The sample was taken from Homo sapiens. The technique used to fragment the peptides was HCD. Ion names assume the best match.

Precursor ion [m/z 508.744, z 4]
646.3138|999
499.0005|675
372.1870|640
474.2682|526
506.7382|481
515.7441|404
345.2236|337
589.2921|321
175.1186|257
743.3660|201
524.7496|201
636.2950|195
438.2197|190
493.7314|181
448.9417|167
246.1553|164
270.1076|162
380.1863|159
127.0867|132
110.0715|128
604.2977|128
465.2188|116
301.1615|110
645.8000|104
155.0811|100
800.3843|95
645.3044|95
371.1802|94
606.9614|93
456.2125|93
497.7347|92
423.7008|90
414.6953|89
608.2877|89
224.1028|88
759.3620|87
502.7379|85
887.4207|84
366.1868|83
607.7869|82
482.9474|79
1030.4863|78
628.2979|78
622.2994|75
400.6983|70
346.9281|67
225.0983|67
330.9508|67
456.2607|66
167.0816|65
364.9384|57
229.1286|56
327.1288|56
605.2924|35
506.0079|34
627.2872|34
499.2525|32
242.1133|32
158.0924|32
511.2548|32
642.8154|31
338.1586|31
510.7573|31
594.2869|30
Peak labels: {"110.0715": "immonium H", "127.0867": "int. GP-CO", "155.0811": "int. GP", "158.0924": "y1-NH3", "175.1186": "y1", "224.1028": "int. PSG-H2O", "225.0983": "int. SH", "229.1286": "y2-NH3", "242.1133": "int. PSG", "246.1553": "y2", "270.1076": "int. PGD", "301.1615": "b3", "327.1288": "int. GPGD", "345.2236": "y3", "371.1802": "b7-H2O^2", "372.1870": "y7^2", "380.1863": "b7^2", "400.6983": "y8^2", "414.6953": "b8-H2O^2", "423.7008": "b8^2", "438.2197": "b4", "465.2188": "b9-H2O^2", "474.2682": "y4", "515.7441": "b10-H2O^2", "524.7496": "b10^2", "589.2921": "y5", "604.2977": "b6-H2O", "607.7869": "b12-H2O^2", "608.2877": "b12-H2O^2 iso1", "622.2994": "b6", "628.2979": "y6-H2O", "636.2950": "b13-H2O^2", "645.3044": "b13^2", "645.8000": "b13^2 iso1", "646.3138": "y6", "743.3660": "y7", "759.3620": "b7", "800.3843": "y8", "887.4207": "y9", "1030.4863": "b10-H2O"}
Best candidate: SGRHPSHSTTPSGPGDEVAR
Assignment confidence: secure, 99%
Calculated monoisotopic mass: 2030.9518 Da
Bonds covered: 15 of 19
Source protein: Arfaptin-2 (ARFIP2, P53365)
Location: 67-86
Observed mass: 2030.947 Da
Order taken from the database: S1-R3, P5-S6